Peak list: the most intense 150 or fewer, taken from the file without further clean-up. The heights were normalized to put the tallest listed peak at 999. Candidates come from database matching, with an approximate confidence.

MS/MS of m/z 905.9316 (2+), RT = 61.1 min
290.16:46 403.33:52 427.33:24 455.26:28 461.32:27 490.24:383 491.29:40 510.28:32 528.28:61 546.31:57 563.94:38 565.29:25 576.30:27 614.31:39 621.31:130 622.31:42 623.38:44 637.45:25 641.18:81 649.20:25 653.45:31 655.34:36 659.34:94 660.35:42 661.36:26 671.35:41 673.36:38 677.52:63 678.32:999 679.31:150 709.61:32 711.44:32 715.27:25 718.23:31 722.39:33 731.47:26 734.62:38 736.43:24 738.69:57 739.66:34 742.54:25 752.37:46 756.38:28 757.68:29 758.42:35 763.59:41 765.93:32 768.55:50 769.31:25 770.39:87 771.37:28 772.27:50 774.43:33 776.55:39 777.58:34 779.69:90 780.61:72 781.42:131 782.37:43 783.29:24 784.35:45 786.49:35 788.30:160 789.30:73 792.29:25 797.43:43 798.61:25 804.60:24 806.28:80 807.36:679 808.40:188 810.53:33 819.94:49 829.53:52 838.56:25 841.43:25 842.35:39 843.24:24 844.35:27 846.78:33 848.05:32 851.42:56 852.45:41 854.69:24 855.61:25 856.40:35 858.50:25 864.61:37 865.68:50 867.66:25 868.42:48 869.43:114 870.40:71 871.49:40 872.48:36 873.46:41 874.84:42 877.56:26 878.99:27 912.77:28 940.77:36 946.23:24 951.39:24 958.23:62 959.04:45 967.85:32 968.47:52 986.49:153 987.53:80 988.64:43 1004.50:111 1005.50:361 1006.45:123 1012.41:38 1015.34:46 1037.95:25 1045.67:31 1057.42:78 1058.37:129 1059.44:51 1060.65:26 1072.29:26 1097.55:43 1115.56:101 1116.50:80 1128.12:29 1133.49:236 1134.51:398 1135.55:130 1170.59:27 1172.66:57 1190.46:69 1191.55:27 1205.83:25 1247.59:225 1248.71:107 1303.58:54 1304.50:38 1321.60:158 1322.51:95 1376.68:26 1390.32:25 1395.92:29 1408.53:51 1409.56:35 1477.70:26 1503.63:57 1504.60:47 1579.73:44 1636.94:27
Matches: {"TMTTELEVVEGMSIDR": 0.99}
Modifications: none
Formula: C74H127N19O29S2
Intensity explained: 54%
Bond coverage: 11 of 15
Precursor neutral mass: 1809.849 Da
Ion assignments: y2 = 290.16, y3 = 403.33, y4 = 490.24, y4 isotope = 491.29, b5-H2O = 546.31, y5 = 621.31, y5 isotope = 622.31, b6-H2O = 659.34, y6 = 678.32, y6 isotope = 679.31, b7-H2O = 788.30, b7 = 806.28, y7 = 807.36, y7 isotope = 808.40, b9-H2O = 986.49, b9 = 1004.50, y9 = 1005.50, y9 isotope = 1006.45, b10-H2O = 1115.56, b10 = 1133.49, y10 = 1134.51, y10 isotope = 1135.55, b11 = 1190.46, b11 isotope = 1191.55, y11 = 1247.59, y11 isotope = 1248.71, b12-H2O = 1303.58, b12-H2O isotope = 1304.50, b12 = 1321.60, b12 isotope = 1322.51, y12 = 1376.68, b13 = 1408.53, b13 isotope = 1409.56, y13 = 1477.70

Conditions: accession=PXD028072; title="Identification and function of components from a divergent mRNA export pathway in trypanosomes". This sample is of Trypanosoma cruzi Dm28c origin. Recorded for this sample: strain: Dm28c; genotype: wild type. Enzyme: trypsin. Run on LTQ Orbitrap XL ETD. Low-resolution MS/MS; allow 0.5 m/z on fragment masses.